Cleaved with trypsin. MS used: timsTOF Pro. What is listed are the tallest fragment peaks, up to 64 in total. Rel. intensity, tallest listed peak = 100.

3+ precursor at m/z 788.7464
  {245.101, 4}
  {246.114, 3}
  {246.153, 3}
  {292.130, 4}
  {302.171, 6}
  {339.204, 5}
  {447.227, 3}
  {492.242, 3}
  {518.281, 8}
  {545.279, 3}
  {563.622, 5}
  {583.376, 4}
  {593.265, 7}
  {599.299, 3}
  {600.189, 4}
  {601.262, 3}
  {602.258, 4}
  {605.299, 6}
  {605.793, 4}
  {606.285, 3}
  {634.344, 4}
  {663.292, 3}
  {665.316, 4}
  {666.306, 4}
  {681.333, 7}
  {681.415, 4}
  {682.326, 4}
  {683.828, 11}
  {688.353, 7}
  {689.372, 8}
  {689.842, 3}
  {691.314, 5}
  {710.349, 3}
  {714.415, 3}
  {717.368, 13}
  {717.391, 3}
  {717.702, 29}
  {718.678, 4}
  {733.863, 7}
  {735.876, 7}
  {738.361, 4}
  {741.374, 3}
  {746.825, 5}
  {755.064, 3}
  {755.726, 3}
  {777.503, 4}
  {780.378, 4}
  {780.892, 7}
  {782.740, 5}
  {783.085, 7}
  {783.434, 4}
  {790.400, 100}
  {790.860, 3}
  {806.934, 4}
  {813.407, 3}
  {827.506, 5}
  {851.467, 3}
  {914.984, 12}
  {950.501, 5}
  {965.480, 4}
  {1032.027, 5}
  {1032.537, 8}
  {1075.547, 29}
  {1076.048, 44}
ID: TISYAESHDQALVGDKTIIFR
Probability correct: 0.90
Mods: none; Calculated monoisotopic mass: 2363.2121 Da; Precursor mass error: +2.2 ppm; Measured neutral mass: 2363.217 Da
Peak assignments: b3 302.171; b4-18 447.227; b11-18^2 593.265; b11^2 602.258; b6 665.316; y18^3 688.353; y19^3 717.368; y19^3+i 717.702; y20^3 755.064; y6 777.503; precursor-18^3 782.740; precursor-17^3 783.085; y14^2 806.934; y16^2 914.984; y17^2 950.501; b18^2 965.480; y18^2 1032.027; y18^2+i 1032.537; y19^2 1075.547; y19^2+i 1076.048